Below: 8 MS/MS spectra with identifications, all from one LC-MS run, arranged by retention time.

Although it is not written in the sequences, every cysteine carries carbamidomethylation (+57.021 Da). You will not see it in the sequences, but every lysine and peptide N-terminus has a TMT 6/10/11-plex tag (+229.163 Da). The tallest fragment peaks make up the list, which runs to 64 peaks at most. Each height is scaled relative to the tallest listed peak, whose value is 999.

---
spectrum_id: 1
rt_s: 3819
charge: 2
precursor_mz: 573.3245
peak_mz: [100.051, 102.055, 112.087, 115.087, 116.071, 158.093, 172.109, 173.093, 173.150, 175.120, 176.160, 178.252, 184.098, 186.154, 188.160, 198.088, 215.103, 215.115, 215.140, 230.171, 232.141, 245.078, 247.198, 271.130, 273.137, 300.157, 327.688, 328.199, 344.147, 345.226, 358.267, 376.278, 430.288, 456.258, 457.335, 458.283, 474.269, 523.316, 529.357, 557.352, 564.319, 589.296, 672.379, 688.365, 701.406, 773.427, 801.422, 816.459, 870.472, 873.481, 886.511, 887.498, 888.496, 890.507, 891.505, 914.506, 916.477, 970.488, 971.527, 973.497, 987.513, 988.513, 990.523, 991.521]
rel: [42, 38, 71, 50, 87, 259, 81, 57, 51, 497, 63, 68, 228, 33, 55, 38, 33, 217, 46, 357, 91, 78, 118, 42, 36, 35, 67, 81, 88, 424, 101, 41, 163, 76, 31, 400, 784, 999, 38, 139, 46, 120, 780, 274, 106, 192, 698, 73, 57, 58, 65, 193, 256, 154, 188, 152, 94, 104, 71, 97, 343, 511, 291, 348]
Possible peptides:
- DLVDEAVR (0.99)
Mass error: +4.7 ppm; Matched intensity: 50%; Bonds covered: 5 of 7; Taxon: Desulfitobacterium hafniense; Residues the ladder does not order: D1-L2, A6-V7
Ions assigned: 102.06 [E immonium], 112.09 [R-17 immonium], 158.09 [y1-17], 175.12 [y1], 215.10 [internal VD], 230.17 [tag ion], 245.08 [internal DE], 300.16 [internal EAV], 328.20 [y3-17], 344.15 [internal VDE], 345.23 [y3], 430.29 [a2], 456.26 [y4-18], 458.28 [b2], 474.27 [y4], 529.36 [a3], 557.35 [b3], 564.32 [precursor-18^2+], 589.30 [y5], 672.38 [b4], 688.37 [y6], 773.43 [a5], 801.42 [b5], 971.53 [b7]

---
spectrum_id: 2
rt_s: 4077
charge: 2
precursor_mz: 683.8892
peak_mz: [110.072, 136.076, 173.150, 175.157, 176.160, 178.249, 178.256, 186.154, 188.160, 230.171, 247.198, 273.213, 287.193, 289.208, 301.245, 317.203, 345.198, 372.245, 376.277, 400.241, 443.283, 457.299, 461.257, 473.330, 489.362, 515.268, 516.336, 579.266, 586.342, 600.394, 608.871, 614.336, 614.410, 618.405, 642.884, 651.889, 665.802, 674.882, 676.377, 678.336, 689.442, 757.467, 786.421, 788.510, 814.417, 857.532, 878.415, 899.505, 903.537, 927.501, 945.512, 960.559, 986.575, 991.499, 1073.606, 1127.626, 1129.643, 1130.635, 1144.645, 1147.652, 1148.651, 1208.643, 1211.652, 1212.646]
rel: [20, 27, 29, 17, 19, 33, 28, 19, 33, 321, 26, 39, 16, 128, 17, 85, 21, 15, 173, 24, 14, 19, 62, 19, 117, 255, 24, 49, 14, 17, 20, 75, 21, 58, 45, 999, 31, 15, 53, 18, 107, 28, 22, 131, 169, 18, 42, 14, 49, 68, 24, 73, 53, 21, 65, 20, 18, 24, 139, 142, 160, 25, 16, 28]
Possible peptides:
- SM[+15.9949]DVAEIK (0.99)
Mass error: +4.3 ppm; Matched intensity: 67%; Bonds covered: 7 of 7; Taxon: Desulfitobacterium hafniense; Residues the ladder does not order: none
Ions assigned: 230.17 [tag ion], 289.21 [a1], 317.20 [b1], 376.28 [y1], 400.24 [b2-64], 489.36 [y2], 515.27 [b3-64], 579.27 [b3], 600.39 [y3-18], 614.34 [b4-64], 618.41 [y3], 651.89 [precursor-64^2+], 674.88 [precursor-18^2+], 678.34 [b4], 689.44 [y4], 788.51 [y5], 814.42 [b6-64], 878.42 [b6], 903.54 [y6], 927.50 [b7-64], 986.58 [y7-64], 991.50 [b7]

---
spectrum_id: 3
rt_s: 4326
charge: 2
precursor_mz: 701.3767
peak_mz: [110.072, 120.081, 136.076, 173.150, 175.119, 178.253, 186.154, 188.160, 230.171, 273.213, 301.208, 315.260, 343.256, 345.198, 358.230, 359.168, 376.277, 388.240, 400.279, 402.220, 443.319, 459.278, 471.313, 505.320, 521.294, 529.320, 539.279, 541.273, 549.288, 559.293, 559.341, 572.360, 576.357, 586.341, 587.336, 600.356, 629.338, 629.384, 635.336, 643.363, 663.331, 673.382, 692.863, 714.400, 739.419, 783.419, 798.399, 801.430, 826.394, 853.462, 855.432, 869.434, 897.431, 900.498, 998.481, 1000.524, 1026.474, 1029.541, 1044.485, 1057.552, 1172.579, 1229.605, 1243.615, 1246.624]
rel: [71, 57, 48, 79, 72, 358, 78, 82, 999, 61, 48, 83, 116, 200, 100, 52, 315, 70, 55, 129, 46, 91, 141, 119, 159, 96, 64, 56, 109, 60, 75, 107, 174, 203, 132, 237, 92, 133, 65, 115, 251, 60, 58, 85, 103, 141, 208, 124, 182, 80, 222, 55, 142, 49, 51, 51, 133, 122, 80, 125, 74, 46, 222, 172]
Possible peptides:
- DGFNYAEK (0.99)
Mass error: +3.3 ppm; Matched intensity: 47%; Bonds covered: 7 of 7; Taxon: Desulfitobacterium hafniense; Residues the ladder does not order: none
Ions assigned: 120.08 [F immonium], 136.08 [Y immonium], 230.17 [tag ion], 345.20 [b1], 376.28 [y1], 402.22 [b2], 505.32 [y2], 521.29 [a3], 549.29 [b3], 576.36 [y3], 635.34 [a4], 663.33 [b4], 692.86 [precursor-17^2+], 739.42 [y4], 798.40 [a5], 826.39 [b5], 853.46 [y5], 869.43 [a6], 897.43 [b6], 998.48 [a7], 1000.52 [y6], 1026.47 [b7], 1057.55 [y7]

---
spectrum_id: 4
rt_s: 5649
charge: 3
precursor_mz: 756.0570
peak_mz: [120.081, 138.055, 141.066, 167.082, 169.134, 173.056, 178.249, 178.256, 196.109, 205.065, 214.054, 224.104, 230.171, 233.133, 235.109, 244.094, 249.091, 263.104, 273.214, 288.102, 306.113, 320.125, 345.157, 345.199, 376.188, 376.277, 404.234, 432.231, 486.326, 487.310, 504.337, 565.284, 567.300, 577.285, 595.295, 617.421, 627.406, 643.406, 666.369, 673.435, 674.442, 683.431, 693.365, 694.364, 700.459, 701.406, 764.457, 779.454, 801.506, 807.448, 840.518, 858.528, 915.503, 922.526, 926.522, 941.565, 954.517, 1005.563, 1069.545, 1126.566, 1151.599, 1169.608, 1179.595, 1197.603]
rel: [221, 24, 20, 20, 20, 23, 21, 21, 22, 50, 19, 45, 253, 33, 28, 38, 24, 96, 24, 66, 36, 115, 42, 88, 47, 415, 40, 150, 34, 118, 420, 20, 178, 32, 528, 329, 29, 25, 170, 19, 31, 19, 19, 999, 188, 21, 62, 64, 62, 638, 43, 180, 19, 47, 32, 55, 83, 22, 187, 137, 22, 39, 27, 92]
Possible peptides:
- DSYVIFDGAM[+15.9949]GTM[+15.9949]LQK (0.99)
Mass error: +2.9 ppm; Matched intensity: 91%; Bonds covered: 14 of 15; Taxon: Desulfitobacterium hafniense; Residues the ladder does not order: G11-T12
Ions assigned: 120.08 [F immonium], 173.06 [internal DG], 205.07 [internal M[+15.9949]G], 230.17 [tag ion], 235.11 [internal FD-28], 244.09 [internal DGA], 249.09 [internal TM[+15.9949]], 263.10 [internal FD], 288.10 [internal M[+15.9949]GT-18], 306.11 [internal M[+15.9949]GT], 320.13 [internal FDG], 345.20 [b1], 376.19 [internal IFD], 376.28 [y1], 404.23 [a2], 432.23 [b2], 486.33 [y2-18], 487.31 [y2-17], 504.34 [y2], 567.30 [a3], 577.29 [b3-18], 595.30 [b3], 617.42 [y3], 666.37 [a4], 694.36 [b4], 700.46 [y4-64], 764.46 [y4], 779.45 [a5], 801.51 [y5-64], 807.45 [b5], 858.53 [y6-64], 922.53 [y6], 926.52 [a6], 954.52 [b6], 1005.56 [y7-64], 1069.55 [b7], 1126.57 [b8], 1169.61 [a9], 1179.60 [b9-18], 1197.60 [b9]

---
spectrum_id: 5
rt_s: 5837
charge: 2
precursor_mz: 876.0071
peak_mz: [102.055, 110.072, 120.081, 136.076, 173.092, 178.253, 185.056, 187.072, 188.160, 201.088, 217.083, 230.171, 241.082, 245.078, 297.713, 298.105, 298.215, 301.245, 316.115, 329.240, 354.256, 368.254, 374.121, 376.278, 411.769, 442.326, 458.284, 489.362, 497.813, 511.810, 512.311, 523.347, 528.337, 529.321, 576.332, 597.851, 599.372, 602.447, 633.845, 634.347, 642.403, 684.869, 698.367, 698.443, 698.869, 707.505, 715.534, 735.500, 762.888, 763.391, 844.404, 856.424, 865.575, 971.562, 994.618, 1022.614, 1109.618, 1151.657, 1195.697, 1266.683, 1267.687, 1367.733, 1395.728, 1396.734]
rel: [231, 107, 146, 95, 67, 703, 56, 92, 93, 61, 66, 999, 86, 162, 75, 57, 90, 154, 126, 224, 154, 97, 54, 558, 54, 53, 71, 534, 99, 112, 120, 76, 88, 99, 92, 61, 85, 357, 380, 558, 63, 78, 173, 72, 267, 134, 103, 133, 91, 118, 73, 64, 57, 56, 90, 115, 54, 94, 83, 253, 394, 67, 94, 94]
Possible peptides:
- VEALTIDQEFK (0.90)
Mass error: +4.5 ppm; Matched intensity: 27%; Bonds covered: 7 of 10; Taxon: Desulfitobacterium hafniense; Residues the ladder does not order: T5-D7, Q8-E9
Ions assigned: 102.06 [E immonium], 120.08 [F immonium], 230.17 [tag ion], 301.25 [a1], 329.24 [b1], 376.28 [y1], 458.28 [b2], 523.35 [y2], 529.32 [b3], 642.40 [b4], 971.56 [b7], 1109.62 [y7]

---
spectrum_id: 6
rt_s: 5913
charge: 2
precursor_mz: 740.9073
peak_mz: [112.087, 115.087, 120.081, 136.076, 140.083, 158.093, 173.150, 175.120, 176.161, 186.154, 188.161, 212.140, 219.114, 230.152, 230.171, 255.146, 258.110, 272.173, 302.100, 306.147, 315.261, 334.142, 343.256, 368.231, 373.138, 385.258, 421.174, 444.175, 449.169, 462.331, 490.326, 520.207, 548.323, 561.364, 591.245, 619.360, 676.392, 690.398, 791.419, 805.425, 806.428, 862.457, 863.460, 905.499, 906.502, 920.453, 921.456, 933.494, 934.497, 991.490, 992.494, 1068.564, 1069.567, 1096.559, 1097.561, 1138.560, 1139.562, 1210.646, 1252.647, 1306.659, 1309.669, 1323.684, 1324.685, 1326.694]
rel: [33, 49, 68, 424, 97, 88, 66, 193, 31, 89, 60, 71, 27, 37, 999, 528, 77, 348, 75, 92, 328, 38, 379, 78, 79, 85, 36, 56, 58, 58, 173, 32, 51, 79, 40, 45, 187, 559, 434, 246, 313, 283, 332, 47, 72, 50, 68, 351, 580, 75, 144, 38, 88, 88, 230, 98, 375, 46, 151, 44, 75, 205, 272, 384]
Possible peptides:
- LFADDAAYLPR (0.99)
Mass error: +5.1 ppm; Matched intensity: 63%; Bonds covered: 10 of 10; Taxon: Desulfitobacterium hafniense; Residues the ladder does not order: none
Ions assigned: 112.09 [R-17 immonium], 120.08 [F immonium], 136.08 [Y immonium], 158.09 [y1-17], 175.12 [y1], 219.11 [internal FA], 230.17 [tag ion], 255.15 [y2-17], 258.11 [internal DAA], 272.17 [y2], 302.10 [internal ADD], 306.15 [internal AAY], 315.26 [a1], 334.14 [internal FAD], 343.26 [b1], 368.23 [y3-17], 373.14 [internal ADDA], 385.26 [y3], 421.17 [internal DAAY], 449.17 [internal FADD], 462.33 [a2], 490.33 [b2], 548.32 [y4], 561.36 [b3], 619.36 [y5], 676.39 [b4], 690.40 [y6], 791.42 [b5], 805.43 [y7], 862.46 [b6], 905.50 [a7], 920.45 [y8], 933.49 [b7], 991.49 [y9], 1068.56 [a8], 1096.56 [b8], 1138.56 [y10]

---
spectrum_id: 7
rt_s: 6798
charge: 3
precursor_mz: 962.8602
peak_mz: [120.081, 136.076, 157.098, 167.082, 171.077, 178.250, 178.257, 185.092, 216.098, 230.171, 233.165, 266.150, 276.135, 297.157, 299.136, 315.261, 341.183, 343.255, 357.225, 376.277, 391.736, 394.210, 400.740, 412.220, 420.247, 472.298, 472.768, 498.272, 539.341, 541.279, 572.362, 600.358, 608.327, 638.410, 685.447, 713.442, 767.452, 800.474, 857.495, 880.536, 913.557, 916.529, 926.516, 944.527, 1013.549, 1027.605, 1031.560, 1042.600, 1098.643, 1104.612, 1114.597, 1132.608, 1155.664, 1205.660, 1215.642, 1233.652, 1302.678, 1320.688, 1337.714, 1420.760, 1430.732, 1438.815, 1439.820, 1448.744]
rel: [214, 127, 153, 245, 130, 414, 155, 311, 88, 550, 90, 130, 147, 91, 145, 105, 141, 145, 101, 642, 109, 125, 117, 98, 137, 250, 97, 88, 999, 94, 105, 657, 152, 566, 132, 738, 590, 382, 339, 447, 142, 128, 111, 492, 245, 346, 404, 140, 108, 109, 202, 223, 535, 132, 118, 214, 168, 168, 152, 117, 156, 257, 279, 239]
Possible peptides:
- LEQLSGSSTTSQPSVGAFLEVYK (0.99)
Mass error: +5.5 ppm; Matched intensity: 83%; Bonds covered: 20 of 22; Taxon: Desulfitobacterium hafniense; Residues the ladder does not order: P13-V15
Ions assigned: 120.08 [F immonium], 136.08 [Y immonium], 157.10 [internal VG], 167.08 [internal PS-18], 185.09 [internal PS], 216.10 [internal SQ], 230.17 [tag ion], 276.14 [internal GAF], 315.26 [a1], 341.18 [internal PSVG], 343.26 [b1], 376.28 [y1], 412.22 [internal QPSV], 472.30 [b2], 539.34 [y2], 572.36 [a3], 600.36 [b3], 638.41 [y3], 685.45 [a4], 713.44 [b4], 767.45 [y4], 800.47 [b5], 857.50 [b6], 880.54 [y5], 916.53 [a7], 926.52 [b7-18], 944.53 [b7], 1013.55 [b8-18], 1027.61 [y6], 1031.56 [b8], 1098.64 [y7], 1104.61 [a9], 1114.60 [b9-18], 1132.61 [b9], 1155.66 [y8], 1205.66 [a10], 1215.64 [b10-18], 1233.65 [b10], 1302.68 [b11-18], 1320.69 [b11], 1420.76 [a12], 1430.73 [b12-18], 1438.82 [y11], 1439.82 [y11 M+1], 1448.74 [b12]

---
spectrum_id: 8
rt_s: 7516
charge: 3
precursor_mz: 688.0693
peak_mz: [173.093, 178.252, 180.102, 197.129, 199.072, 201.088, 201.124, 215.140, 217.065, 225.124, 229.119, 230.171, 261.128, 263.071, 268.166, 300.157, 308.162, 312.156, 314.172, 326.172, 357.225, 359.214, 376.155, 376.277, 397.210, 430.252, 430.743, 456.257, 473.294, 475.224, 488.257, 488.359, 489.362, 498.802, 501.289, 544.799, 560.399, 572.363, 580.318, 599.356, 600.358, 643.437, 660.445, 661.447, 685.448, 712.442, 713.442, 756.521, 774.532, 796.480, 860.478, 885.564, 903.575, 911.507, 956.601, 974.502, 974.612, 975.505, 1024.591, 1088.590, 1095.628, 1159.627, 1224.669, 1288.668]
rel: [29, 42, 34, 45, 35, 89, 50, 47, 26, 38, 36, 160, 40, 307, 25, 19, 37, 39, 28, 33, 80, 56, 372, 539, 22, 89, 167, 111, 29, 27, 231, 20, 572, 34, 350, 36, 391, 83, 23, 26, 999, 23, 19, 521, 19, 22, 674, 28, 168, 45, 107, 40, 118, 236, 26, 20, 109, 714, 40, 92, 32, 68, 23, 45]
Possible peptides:
- EAAVLM[+15.9949]DLAELTALK (0.99)
Mass error: +3.1 ppm; Matched intensity: 87%; Bonds covered: 14 of 14; Taxon: Desulfitobacterium hafniense; Residues the ladder does not order: none
Ions assigned: 173.09 [internal TA], 197.13 [internal LT-18], 201.09 [internal AE], 201.12 [internal DL-28], 215.14 [internal LT], 229.12 [internal DL], 230.17 [tag ion], 261.13 [internal LM[+15.9949]], 263.07 [internal M[+15.9949]D], 300.16 [internal DLA], 314.17 [internal LAE], 359.21 [b1], 376.16 [internal LM[+15.9949]D], 376.28 [y1], 430.25 [b2], 473.29 [a3], 475.22 [internal VLM[+15.9949]D], 489.36 [y2], 501.29 [b3], 560.40 [y3], 572.36 [a4], 600.36 [b4], 643.44 [y4-18], 661.45 [y4], 685.45 [a5], 713.44 [b5], 756.52 [y5-18], 774.53 [y5], 796.48 [b6-64], 860.48 [b6], 885.56 [y6-18], 903.58 [y6], 911.51 [b7-64], 956.60 [y7-18], 974.61 [y7], 975.51 [b7], 1024.59 [b8-64], 1088.59 [b8], 1095.63 [b9-64], 1159.63 [b9], 1224.67 [b10-64], 1288.67 [b10]

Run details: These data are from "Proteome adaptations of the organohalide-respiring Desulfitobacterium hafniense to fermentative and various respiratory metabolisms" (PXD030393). The material is from Desulfitobacterium hafniense DCB-2. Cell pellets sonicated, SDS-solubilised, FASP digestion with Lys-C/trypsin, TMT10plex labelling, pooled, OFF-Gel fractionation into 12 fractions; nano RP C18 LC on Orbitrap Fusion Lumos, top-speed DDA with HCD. The sample: strain: DCB-2; material: cells; extract: OFF-Gel peptide fraction; fraction: 01. Proteins were subjected to digestion with trypsin. Instrument used: Orbitrap Fusion Lumos. Fragmentation used: HCD.